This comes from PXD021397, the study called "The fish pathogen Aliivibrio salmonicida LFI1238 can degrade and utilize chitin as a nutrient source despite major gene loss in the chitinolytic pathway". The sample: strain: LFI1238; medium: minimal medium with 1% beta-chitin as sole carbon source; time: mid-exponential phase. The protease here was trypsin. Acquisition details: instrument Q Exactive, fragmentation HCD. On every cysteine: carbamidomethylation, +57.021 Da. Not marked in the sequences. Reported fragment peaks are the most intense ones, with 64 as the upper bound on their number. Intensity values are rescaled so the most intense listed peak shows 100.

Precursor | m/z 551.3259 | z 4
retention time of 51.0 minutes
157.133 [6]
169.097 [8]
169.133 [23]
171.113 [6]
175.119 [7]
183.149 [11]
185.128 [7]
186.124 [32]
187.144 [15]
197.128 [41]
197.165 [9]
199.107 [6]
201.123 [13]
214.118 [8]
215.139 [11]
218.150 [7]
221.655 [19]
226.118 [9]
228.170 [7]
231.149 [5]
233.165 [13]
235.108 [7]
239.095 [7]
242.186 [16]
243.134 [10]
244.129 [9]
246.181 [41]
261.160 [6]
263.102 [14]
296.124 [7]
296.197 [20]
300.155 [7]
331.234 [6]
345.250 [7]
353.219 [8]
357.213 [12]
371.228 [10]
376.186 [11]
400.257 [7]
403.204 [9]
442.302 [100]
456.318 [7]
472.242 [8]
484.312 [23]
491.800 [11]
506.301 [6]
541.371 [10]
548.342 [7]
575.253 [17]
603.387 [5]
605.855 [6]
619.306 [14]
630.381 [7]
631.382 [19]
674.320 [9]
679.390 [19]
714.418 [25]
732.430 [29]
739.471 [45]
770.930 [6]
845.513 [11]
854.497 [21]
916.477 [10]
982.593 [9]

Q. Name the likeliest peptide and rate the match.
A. KLEIFTIFDIKDPTVPVVK
Confidence: 99%

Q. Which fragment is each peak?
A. internal-VP-CO (169.133); internal-PT-CO (171.113); internal-TI-CO (187.144); internal-VP (197.128); internal-PT (199.107); internal-TV (201.123); internal-TI (215.139); y4 2+ (221.655); y2-H2O (228.170); internal-IF-CO (233.165); internal-FD-CO (235.108); b2 (242.186); internal-LE (243.134); internal-KD (244.129); y2 (246.181); internal-IF (261.160); internal-FD (263.102); internal-VPV (296.197); y3 (345.250); b3-H2O (353.219); internal-DIK (357.213); b3 (371.228); internal-IFD (376.186); y4 (442.302); a4 (456.318); internal-DIKD (472.242); b4 (484.312); y9 2+ (491.800); y5 (541.371); y10 2+ (548.342); a5 (603.387); y11 2+ (605.855); b5 (631.382); y12 2+ (679.390); b6-H2O (714.418); b6 (732.430); y7 (739.471); b7 (845.513); y8 (854.497); y9 (982.593)

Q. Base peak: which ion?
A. The peak at m/z 442.302 is assigned to y4, which represents the last 4 residues (PVVK), charge 1+.

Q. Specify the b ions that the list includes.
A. b2, b3, b4, b5, b6 and b7.